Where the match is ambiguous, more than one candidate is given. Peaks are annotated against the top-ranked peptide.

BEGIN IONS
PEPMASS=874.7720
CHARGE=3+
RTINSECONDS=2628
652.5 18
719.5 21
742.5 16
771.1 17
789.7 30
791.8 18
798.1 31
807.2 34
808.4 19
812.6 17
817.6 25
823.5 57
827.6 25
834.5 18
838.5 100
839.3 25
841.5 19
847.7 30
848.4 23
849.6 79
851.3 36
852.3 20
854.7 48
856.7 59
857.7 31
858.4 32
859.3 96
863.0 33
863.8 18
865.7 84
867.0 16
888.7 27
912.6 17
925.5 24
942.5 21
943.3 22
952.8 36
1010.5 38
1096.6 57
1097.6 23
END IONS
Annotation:
y7	719.5
b16++	807.2
y8	847.7
y16++	849.6
y24+++	851.3
b17++	888.7
b9	925.5
b18++	952.8
y9	1010.5
Suggested sequence: AKEPDTGPEPPPPLSVYQN(deam)GTATVR
Certainty: tentative
Observed mass: 2621.294 Da

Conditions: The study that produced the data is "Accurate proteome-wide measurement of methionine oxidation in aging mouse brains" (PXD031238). The sample material stems from Mus musculus. Sample conditions: strain: C57BL/6; material: brain cortex. Proteins were digested with trypsin. The peptide ions were fragmented by CID; the mass spectrometer was Orbitrap Fusion Lumos. Fragment tolerance: 0.5 m/z.